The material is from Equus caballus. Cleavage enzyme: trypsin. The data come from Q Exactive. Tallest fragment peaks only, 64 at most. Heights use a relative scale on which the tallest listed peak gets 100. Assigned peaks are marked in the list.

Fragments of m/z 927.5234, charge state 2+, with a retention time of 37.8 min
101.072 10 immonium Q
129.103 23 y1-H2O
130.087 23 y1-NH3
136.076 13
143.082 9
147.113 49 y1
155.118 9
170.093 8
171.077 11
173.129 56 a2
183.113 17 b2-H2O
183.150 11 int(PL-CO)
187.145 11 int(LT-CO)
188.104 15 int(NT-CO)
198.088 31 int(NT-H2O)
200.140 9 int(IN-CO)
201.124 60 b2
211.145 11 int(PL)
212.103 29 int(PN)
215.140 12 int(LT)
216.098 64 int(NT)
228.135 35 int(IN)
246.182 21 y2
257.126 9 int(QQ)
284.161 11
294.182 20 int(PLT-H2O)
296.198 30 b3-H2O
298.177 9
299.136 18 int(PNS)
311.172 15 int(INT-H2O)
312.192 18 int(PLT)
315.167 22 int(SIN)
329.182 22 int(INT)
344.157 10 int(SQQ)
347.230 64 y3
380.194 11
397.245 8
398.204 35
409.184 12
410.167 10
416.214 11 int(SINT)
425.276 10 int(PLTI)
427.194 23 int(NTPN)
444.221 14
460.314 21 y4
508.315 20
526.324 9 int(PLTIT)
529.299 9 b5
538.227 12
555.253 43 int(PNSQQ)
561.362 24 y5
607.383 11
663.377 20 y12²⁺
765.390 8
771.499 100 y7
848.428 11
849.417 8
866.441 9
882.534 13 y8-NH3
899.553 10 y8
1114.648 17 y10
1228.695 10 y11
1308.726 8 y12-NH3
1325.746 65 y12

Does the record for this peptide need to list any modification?
No modifications to list.

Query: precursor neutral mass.
1853.032 Da, from (m/z − 1.00728) × 2.

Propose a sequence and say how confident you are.
#1 LSINTPNSQQPLTITVK (firm, 99%)

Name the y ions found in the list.
y1, y2, y3, y4, y5, y7, y8, y10, y11 and y12.

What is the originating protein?
Complement C3 (C3, A0A9L0RG95), residues 481 to 497.

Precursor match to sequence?
The theoretical m/z is 927.5202, which gives an error of +3.5 ppm.

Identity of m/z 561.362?
At m/z 561.362 the ion is y5, which denotes the last 5 residues (TITVK), charge 1+.